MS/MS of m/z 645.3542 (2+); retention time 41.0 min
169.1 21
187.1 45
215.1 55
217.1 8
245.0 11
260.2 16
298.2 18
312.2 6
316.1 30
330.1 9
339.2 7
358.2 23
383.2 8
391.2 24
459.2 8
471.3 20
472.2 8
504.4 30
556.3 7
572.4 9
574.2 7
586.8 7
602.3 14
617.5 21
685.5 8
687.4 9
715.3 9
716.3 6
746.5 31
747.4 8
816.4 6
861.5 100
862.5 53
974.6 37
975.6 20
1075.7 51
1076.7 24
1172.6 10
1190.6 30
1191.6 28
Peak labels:
ion	m/z
a2	187.1
b2	215.1
y2	260.2
b3-H2O	298.2
b3	316.1
y3	391.2
y4	504.4
y10-H2O 2+	586.8
y5	617.5
y6	746.5
y6 13C	747.4
y7	861.5
y7 13C	862.5
y8	974.6
y8 13C	975.6
y9	1075.7
y9 13C	1076.7
y10-H2O	1172.6
y10	1190.6
y10 13C	1191.6
Best match: VDTLDEILMIK - 0.99
PTMs: none
Molecular formula: C57H100N12O19S
Calculated monoisotopic mass: 1288.6948 Da
Precursor mass error: -0.8 ppm
Intensity explained: 76%
Bond coverage: 9 of 10
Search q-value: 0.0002
Residues whose order the peaks leave open: I10-K11

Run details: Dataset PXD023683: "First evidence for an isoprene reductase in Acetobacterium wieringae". Recorded for this sample: organism: enrichment culture (Acetobacterium wieringae and Comamonas sp.); material: cells; medium: H2/bicarbonate minimal medium; treatment: isoprene; time: 10 days. Proteolysis: trypsin. Fragmentation by HCD; spectra measured on Orbitrap Fusion Lumos. MS2 resolution: low (0.5 m/z tolerance).